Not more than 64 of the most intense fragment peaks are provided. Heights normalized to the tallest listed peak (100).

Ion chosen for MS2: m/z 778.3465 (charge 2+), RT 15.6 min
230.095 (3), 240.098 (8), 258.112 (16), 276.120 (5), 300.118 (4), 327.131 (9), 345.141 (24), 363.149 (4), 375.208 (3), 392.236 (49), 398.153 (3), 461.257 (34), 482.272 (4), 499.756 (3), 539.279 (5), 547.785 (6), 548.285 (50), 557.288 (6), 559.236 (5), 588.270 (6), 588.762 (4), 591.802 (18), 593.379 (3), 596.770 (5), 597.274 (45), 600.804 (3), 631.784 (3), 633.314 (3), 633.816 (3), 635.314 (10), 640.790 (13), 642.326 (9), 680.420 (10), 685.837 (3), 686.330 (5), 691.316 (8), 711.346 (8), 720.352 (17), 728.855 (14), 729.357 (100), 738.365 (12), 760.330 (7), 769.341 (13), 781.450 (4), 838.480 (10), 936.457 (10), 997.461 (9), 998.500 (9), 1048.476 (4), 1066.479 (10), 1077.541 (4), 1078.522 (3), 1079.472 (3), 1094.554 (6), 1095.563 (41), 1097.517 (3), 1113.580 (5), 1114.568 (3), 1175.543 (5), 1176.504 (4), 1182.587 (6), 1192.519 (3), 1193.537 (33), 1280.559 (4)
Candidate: SSTSPC[Carbamidomethyl]GTSK[Label:2H(4)]S[Phospho]PNR[Label:13C(6)]
Confidence: near certain
Modifications: carbamidomethylation on C6, a SILAC label on K10, phosphorylation on S11 and a heavy SILAC label on R14
Chemical formula: C50[13C]6H93[2H]4N20O27PS
Error: +2.7 ppm
Intensity explained: 79%
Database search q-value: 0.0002
From protein: Nuclear receptor corepressor 1 (NCOR1, O75376)
Residues: 989-1002
Stretches of unproven order: P5-C6, G7-K10, P12-R14
Peak assignments: 392.24 [y3]; 559.24 [y4]; 936.46 [y8]; 1193.54 [y10]; 597.27 [y10++]; 1280.56 [y11]; 640.79 [y11++]; 691.32 [y12++]; 276.12 [b3]; 363.15 [b4]; 997.46 [b10]; 375.21 [y3-NH3]; 461.26 [y4-H3PO4]; 593.38 [y5-H3PO4]; 680.42 [y6-H3PO4]; 781.45 [y7-H3PO4]; 838.48 [y8-H3PO4]; 998.50 [y9-H3PO4]; 1079.47 [y9-NH3]; 499.76 [y9-H3PO4++]; 1095.56 [y10-H3PO4]; 1175.54 [y10-H2O]; 1176.50 [y10-NH3]; 548.29 [y10-H3PO4++]; 588.27 [y10-H2O++]; 588.76 [y10-NH3++]; 1182.59 [y11-H3PO4]; 591.80 [y11-H3PO4++]; 631.78 [y11-H2O++]; 642.33 [y12-H3PO4++]; 685.84 [y13-H3PO4++]; 258.11 [b3-H2O]; 345.14 [b4-H2O]; 1066.48 [b11-H3PO4]; 729.36 [precursor-H3PO4++]; 769.34 [precursor-H2O++]; 635.31 [int. PC[Carbamidomethyl]GTSK[Label:2H(4)]]

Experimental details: Material from Homo sapiens was analysed. Experimental condition: strain: Jurkat (CD22BBz CAR clone) co-incubated with NALM6; material: cells; time: 15 min co-incubation; extract: phosphopeptides (TiO2 and Fe-NTA enrichment); fraction: high pH fraction 11. The protease used was trypsin. Fragment spectra were generated by HCD and measured on Q Exactive HF-X.